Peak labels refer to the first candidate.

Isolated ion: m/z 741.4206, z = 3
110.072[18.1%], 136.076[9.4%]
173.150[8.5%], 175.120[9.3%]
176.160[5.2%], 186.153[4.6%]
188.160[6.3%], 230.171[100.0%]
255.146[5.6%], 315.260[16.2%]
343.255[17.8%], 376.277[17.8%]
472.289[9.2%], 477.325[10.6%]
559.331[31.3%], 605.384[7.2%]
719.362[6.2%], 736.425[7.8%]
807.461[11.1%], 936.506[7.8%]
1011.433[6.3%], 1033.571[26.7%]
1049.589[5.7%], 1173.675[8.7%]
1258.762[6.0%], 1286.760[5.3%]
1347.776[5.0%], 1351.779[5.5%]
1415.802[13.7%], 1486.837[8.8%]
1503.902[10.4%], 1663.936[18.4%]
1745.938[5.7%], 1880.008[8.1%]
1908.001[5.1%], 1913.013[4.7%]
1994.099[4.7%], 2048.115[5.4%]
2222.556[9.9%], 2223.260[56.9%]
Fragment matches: 376.277 (y1); 477.325 (y2); 605.384 (y3); 736.425 (y4); 807.461 (y5); 936.506 (y6); 1049.589 (y7); 1503.902 (y9); 1663.936 (y10); 1880.008 (y12); 343.255 (b1); 559.331 (b3); 719.362 (b4); 1173.675 (b6); 1286.760 (b7); 1415.802 (b8); 1486.837 (b9); 1745.938 (b11); 315.260 (a1); 1258.762 (a7); 230.171 (tag ion)
Peptide call: [TMT6plex]-ITDC[Carbamidomethyl]PK[TMT6plex]LEAMQTK[TMT6plex]
Reliability: 99%
Modified residues: a TMT 6/10/11-plex tag on the N-terminus, carbamidomethylation on C4, a TMT 6/10/11-plex tag on K6 and a TMT 6/10/11-plex tag on K13; Elemental formula: C88[13C]12H171N20[15N]3O28S2; Precursor error: -0.9 ppm; Bonds covered: 10 of 12; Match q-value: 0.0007; Protein's organism: Homo sapiens; Measured neutral mass: 2221.240 Da

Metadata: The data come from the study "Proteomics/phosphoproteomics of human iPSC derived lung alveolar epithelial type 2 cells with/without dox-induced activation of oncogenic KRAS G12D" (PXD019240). The sample derives from Homo sapiens. Experimental condition: strain: iPSC line with NKX2-1 GFP and SFTPC tdTomato reporters; material: iPSC-derived alveolar epithelial type 2 cells; genotype: doxycycline-inducible KRAS G12D in AAVS1; extract: whole proteome; tmt mix: doxycycline vs vehicle. The peptides come from proteins digested with trypsin. For these measurements the instrument was Q Exactive HF-X. Where isotope peaks gave a fragment's charge, it was converted to its singly charged m/z.